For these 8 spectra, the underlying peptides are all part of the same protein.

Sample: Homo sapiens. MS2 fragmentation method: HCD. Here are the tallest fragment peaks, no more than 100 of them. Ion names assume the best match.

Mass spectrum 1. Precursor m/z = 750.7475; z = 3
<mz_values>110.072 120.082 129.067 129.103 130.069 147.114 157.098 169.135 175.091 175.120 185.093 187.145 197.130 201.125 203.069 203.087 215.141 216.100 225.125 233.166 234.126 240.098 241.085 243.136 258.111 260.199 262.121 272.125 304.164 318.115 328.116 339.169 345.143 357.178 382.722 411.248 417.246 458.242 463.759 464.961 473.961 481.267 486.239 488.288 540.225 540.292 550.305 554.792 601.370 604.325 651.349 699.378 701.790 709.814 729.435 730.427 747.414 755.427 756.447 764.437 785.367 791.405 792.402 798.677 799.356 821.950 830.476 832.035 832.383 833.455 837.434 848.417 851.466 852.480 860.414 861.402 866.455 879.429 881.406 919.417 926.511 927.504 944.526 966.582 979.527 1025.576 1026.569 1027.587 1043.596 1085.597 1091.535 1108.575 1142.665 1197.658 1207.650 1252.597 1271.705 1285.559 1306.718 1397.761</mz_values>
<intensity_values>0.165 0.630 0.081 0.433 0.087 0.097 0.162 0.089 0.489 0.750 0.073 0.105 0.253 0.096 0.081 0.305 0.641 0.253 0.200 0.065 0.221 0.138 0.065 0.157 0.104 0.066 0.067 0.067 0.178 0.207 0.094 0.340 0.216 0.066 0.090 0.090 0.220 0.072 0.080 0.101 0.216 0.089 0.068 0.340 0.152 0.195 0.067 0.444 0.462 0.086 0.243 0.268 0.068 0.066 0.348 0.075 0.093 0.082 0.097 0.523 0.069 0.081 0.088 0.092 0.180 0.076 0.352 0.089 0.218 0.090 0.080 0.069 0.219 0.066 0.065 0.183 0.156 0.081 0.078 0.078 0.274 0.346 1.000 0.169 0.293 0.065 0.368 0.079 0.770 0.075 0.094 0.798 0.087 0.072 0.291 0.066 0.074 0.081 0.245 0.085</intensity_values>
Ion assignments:
y(1)	175.12
y(2)	304.16
y(3)	417.25
y(4)	488.29
y(5)	601.37
y(6)	729.44
y(7)	830.48
y(8)	944.53
y(9)	1043.60
y(10)	1142.67
y(11)	1271.71
b(5)	550.31
b(6)	651.35
b(7)	764.44
b(8)	851.47
b(9)	979.53
b(10)	1108.58
b(11)	1207.65
b(12)	1306.72
y(8)-H2O	926.51
y(8)-NH3	927.50
y(8)-H2O(2+)	463.76
y(9)-H2O	1025.58
y(9)-NH3	1026.57
b(7)-NH3	747.41
b(8)-H2O	833.46
b(10)-NH3	1091.54
int. TL-CO	187.15
int. TL-H2O	197.13
int. LS	201.13
int. TL	215.14
int. SQ	216.10
int. LE-H2O	225.13
int. QE-H2O	240.10
int. LE	243.14
int. QE	258.11
int. QEV-H2O	339.17
int. SQE	345.14
int. QEV	357.18
Best match: PPLNQTLSQEVVNTQLALER (prob. 0.99)

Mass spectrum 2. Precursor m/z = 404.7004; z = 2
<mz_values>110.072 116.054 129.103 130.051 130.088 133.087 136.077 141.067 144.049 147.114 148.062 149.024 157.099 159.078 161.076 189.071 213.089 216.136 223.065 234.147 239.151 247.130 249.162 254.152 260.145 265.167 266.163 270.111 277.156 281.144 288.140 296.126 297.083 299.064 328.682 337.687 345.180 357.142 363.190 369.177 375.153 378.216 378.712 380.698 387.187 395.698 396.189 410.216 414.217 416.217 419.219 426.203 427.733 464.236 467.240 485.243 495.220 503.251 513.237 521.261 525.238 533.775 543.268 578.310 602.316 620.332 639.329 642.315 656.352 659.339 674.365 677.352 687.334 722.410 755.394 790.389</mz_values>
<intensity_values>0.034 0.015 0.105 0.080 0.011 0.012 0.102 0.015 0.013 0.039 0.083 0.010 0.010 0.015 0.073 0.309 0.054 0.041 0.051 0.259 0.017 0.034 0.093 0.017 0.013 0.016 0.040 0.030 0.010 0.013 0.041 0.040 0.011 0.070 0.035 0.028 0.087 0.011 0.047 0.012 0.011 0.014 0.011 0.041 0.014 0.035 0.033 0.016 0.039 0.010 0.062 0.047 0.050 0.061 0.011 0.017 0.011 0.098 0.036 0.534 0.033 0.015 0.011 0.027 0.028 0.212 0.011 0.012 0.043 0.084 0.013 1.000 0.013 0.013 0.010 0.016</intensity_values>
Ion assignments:
y(1)	147.11
y(2)	234.15
y(3)	363.19
y(4)	464.24
y(5)	521.26
y(6)	620.33
y(7)	677.35
b(2)	189.07
b(3)	288.14
y(1)-H2O	129.10
y(1)-NH3	130.09
y(2)-H2O	216.14
y(3)-H2O	345.18
y(5)-H2O	503.25
y(6)-H2O	602.32
y(7)-H2O	659.34
a(2)	161.08
a(3)	260.15
parent-H2O(2+)	395.70
parent-NH3(2+)	396.19
int. GT-H2O	141.07
int. GV	157.10
int. GT	159.08
int. GTES	375.15
Best match: MGVGTESK (prob. 0.99)

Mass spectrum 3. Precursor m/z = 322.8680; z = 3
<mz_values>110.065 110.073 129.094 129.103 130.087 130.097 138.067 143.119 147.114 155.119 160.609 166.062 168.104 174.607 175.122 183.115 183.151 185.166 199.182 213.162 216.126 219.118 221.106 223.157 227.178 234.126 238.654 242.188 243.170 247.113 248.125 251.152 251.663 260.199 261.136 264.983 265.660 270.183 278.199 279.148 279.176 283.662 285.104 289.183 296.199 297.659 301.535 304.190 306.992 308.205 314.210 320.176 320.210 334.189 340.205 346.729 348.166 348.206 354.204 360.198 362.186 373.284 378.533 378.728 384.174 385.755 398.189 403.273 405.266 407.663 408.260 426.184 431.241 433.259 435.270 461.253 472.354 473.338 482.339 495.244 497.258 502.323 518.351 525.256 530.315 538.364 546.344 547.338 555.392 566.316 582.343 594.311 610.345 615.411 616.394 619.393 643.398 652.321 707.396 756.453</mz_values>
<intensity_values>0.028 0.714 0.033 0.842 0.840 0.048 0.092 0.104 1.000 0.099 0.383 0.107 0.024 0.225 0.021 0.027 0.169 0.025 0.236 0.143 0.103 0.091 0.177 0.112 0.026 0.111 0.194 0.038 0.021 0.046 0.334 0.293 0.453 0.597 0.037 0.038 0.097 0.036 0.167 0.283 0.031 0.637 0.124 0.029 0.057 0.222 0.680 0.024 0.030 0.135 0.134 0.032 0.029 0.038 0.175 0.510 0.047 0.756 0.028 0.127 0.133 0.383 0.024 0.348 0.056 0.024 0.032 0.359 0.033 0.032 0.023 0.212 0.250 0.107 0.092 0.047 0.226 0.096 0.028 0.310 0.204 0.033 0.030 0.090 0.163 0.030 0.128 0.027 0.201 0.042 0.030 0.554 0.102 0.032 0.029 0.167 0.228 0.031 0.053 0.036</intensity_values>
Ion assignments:
y(1)	147.11
y(2)	260.20
y(3)	373.28
y(4)	472.35
y(5)	619.39
y(6)	756.45
y(6)(2+)	378.73
y(7)(2+)	435.27
b(3)	348.21
b(3)(2+)	174.61
b(4)	495.24
b(4)(2+)	248.13
b(5)	594.31
b(5)(2+)	297.66
b(6)	707.40
b(6)(2+)	354.20
y(1)-H2O	129.10
y(1)-NH3	130.09
y(2)-H2O	242.19
y(2)-NH3	243.17
y(5)-CH4SO	555.39
y(6)-CH4SO(2+)	346.73
y(7)-CH4SO(2+)	403.27
b(4)-CH4SO	431.24
b(5)-CH4SO	530.32
b(6)-CH4SO	643.40
a(2)	183.15
a(3)	320.21
a(5)	566.32
parent-CH4SO(3+)	301.54
int. VL-CO	185.17
int. LI-CO	199.18
int. VL	213.16
int. M[+15.9949]V-CO	219.12
int. IH-CO	223.16
int. LI	227.18
int. M[+15.9949]V	247.11
int. IH	251.15
int. HM[+15.9949]	285.10
int. M[+15.9949]VL	360.20
int. HM[+15.9949]V	384.17
int. IHM[+15.9949]	398.19
int. IHM[+15.9949]V	497.26
imm(H)	110.07
Best match: PIHM[+15.9949]VLIK (prob. 0.99)

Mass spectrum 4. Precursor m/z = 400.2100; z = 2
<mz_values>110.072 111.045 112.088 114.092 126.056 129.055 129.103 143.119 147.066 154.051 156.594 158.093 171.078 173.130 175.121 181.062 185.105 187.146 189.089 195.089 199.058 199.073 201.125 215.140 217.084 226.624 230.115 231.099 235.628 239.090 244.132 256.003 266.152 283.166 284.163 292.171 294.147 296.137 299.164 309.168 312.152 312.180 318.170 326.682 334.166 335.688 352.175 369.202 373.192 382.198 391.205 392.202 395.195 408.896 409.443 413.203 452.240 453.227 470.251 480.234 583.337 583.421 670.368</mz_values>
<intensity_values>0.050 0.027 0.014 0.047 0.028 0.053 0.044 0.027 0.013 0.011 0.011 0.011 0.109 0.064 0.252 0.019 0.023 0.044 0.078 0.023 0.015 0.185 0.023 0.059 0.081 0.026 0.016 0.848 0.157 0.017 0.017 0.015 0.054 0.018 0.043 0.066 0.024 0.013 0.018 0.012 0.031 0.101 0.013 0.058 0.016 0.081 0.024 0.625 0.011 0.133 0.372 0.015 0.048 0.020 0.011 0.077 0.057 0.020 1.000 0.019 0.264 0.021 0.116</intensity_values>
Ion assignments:
y(1)	175.12
y(2)	312.18
y(3)	369.20
y(4)	470.25
y(4)(2+)	235.63
y(5)	583.34
y(5)(2+)	292.17
y(6)	670.37
y(6)(2+)	335.69
b(2)	217.08
y(1)-NH3	158.09
y(3)-NH3	352.18
y(4)-H2O	452.24
y(4)-NH3	453.23
y(4)-H2O(2+)	226.62
y(5)-H2O(2+)	283.17
y(6)-H2O(2+)	326.68
b(2)-H2O	199.07
b(4)-H2O	413.20
a(2)	189.09
parent-H2O(2+)	391.21
int. SL-CO	173.13
int. LT-CO	187.15
int. GH	195.09
int. SL	201.13
int. LT	215.14
int. TGH	296.14
imm(H)	110.07
imm(R-NH3)	112.09
Best match: ESLTGHR (prob. 0.99)

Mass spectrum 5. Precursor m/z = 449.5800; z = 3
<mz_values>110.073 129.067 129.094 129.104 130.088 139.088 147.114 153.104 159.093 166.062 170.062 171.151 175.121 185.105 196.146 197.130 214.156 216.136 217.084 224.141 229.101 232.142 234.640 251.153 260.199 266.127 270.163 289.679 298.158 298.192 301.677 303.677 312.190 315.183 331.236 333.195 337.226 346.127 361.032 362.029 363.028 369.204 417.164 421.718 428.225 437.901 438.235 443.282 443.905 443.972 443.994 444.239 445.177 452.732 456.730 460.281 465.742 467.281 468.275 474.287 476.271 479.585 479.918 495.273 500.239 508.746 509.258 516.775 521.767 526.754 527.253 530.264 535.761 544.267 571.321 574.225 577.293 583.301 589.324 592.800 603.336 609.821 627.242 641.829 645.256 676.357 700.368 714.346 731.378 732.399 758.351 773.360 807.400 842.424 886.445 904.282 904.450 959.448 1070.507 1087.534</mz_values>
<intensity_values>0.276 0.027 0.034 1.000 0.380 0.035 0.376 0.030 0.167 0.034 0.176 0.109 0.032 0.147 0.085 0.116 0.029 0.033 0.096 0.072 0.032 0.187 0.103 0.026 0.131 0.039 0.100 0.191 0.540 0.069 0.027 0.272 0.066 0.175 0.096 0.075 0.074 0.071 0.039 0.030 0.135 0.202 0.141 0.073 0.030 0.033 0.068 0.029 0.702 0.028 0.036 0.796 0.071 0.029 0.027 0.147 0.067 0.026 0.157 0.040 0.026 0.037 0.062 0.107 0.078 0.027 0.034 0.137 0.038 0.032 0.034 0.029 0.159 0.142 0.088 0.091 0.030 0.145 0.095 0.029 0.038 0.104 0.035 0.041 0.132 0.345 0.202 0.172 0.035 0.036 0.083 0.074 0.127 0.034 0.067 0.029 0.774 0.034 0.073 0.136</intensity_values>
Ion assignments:
y(1)	147.11
y(2)	260.20
y(3)	331.24
y(4)	460.28
y(5)	589.32
y(6)	676.36
y(7)	807.40
y(8)	904.45
y(8)(2+)	452.73
y(9)(2+)	516.78
y(10)(2+)	609.82
b(2)	315.18
b(3)	443.28
b(8)(2+)	508.75
b(9)	1087.53
b(9)(2+)	544.27
y(1)-H2O	129.10
y(1)-NH3	130.09
y(5)-H2O	571.32
y(8)-H2O	886.45
b(2)-NH3	298.16
b(8)-NH3(2+)	500.24
b(9)-NH3	1070.51
b(9)-NH3(2+)	535.76
parent-NH3(3+)	443.91
int. SE	217.08
int. PM	229.10
int. SEE	346.13
int. SEEA	417.16
int. PMSE	445.18
int. PMSEE	574.23
int. PMSEEA	645.26
imm(W)	159.09
parent-NH3(3+) 13C	444.24
Best match: KWKPMSEEAIK (prob. 0.99)

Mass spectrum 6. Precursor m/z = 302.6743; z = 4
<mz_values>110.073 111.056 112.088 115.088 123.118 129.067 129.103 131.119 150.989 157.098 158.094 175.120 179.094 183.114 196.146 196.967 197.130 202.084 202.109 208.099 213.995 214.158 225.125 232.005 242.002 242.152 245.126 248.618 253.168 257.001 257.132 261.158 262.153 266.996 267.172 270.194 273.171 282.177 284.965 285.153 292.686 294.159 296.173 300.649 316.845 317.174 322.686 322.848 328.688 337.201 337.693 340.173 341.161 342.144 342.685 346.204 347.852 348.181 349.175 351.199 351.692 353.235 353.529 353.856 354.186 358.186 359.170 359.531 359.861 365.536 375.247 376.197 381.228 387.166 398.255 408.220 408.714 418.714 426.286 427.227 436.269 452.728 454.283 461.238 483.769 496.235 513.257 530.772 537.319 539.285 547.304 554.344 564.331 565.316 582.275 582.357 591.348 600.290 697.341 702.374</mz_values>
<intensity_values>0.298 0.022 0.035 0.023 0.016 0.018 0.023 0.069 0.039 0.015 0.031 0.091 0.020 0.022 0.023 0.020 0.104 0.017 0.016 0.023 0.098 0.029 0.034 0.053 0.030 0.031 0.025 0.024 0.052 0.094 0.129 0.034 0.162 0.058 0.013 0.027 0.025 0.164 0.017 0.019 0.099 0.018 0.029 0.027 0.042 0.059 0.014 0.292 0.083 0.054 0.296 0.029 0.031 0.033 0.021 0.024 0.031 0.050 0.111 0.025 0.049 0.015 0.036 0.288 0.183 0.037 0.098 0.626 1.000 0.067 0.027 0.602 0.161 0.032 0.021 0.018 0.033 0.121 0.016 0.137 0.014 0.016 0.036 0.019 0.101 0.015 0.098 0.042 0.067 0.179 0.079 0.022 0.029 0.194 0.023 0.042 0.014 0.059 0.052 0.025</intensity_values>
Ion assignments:
y(1)	175.12
y(2)	262.15
y(3)	376.20
y(4)	513.26
y(4)(2+)	257.13
y(5)	600.29
y(5)(2+)	300.65
y(6)	697.34
y(6)(2+)	349.18
y(7)(2+)	427.23
y(7)(3+)	285.15
y(8)(2+)	483.77
y(8)(3+)	322.85
y(9)(3+)	365.54
b(2)	242.15
y(1)-NH3	158.09
y(2)-NH3	245.13
y(3)-H2O	358.19
y(3)-NH3	359.17
y(4)-NH3	496.24
y(4)-NH3(2+)	248.62
y(5)-H2O	582.28
y(6)-H2O(2+)	340.17
y(7)-NH3(2+)	418.71
y(9)-NH3(2+)	539.29
b(2)-NH3	225.13
a(2)	214.16
int. QIR	398.26
int. IRPS	454.28
imm(H)	110.07
imm(R-NH3)	112.09
Best match: LQIRPSHNSR (prob. 0.99)

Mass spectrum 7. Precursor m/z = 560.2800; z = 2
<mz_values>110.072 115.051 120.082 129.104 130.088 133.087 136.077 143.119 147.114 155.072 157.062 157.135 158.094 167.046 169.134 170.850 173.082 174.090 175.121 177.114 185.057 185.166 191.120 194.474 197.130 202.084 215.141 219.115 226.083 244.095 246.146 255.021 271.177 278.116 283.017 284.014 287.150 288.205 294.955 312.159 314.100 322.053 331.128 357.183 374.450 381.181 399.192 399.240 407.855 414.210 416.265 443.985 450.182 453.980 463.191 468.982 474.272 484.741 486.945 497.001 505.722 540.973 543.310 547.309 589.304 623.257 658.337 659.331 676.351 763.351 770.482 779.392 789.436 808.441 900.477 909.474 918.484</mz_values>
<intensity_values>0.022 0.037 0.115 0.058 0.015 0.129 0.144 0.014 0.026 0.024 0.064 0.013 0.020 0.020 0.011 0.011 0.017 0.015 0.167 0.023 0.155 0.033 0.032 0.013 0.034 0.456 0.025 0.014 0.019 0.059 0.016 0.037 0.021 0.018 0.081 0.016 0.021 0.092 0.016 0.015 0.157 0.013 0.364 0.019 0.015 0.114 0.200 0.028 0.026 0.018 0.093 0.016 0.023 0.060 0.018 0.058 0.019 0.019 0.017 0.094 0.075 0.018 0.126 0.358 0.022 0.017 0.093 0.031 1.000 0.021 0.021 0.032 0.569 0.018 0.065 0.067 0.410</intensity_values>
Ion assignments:
y(1)	175.12
y(2)	288.21
y(3)	416.27
y(4)	547.31
y(5)	676.35
y(6)	789.44
y(7)	918.48
b(2)	202.08
b(3)	331.13
y(1)-NH3	158.09
y(2)-NH3	271.18
y(3)-NH3	399.24
y(5)-H2O	658.34
y(5)-NH3	659.33
y(7)-H2O	900.48
b(2)-NH3	185.06
b(3)-NH3	314.10
a(2)	174.09
int. NE-H2O	226.08
int. NE	244.10
int. NEI	357.18
Best match: SNEIEMQLR (prob. 0.99)

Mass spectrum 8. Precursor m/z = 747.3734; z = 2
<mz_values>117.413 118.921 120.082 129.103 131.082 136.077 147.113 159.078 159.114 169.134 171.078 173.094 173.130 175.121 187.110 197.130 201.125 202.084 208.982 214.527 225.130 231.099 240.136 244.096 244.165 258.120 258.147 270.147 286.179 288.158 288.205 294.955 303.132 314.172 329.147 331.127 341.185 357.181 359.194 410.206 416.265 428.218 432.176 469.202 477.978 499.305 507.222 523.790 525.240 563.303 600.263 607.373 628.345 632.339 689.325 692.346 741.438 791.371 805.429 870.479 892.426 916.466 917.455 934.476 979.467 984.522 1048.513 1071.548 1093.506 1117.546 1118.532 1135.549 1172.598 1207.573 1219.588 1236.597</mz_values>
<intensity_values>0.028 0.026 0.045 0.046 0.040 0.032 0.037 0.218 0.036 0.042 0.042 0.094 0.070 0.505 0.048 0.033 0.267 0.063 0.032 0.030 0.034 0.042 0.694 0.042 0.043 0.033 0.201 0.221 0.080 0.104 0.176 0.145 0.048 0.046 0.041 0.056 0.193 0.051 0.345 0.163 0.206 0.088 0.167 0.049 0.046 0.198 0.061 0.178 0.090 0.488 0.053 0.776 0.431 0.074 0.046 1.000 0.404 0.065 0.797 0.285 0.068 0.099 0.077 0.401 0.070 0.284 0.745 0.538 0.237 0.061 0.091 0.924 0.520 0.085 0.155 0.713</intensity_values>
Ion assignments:
y(1)	175.12
y(2)	288.21
y(3)	416.27
y(4)	563.30
y(5)	692.35
y(6)	805.43
y(7)	934.48
y(8)	1048.51
y(9)	1135.55
y(10)	1236.60
b(2)	159.08
b(3)	258.15
b(4)	359.19
y(4)-CH4SO	499.31
y(5)-CH4SO	628.35
y(7)-CH4SO	870.48
y(7)-H2O	916.47
y(7)-NH3	917.46
y(8)-CH4SO	984.52
y(9)-CH4SO	1071.55
y(9)-H2O	1117.55
y(9)-NH3	1118.53
y(10)-CH4SO	1172.60
b(3)-H2O	240.14
b(4)-H2O	341.19
b(5)-H2O	428.22
a(2)	131.08
int. SV-CO	159.11
int. VT-CO	173.13
int. SV	187.11
int. VT	201.13
int. SN	202.08
int. NE	244.10
int. SVT-H2O	270.15
int. SVT	288.16
int. TSN	303.13
int. SNE	331.13
int. NEI	357.18
int. TSNE	432.18
Best match: ASVTSNEIEM[+15.9949]QLR (prob. 0.99)

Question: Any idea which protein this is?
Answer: Centrosomal protein of 76 kDa (CEP76, Q8TAP6).

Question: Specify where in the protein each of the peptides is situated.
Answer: PIHMVLIK (191-198), MGVGTESK (233-240), PPLNQTLSQEVVNTQLALER (254-273), LQIRPSHNSR (295-304), ESLTGHR (424-430), KWKPMSEEAIK (487-497), ASVTSNEIEMQLR (521-533), SNEIEMQLR (525-533).

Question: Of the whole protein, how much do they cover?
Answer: covered=77; length=659 residues; coverage=12%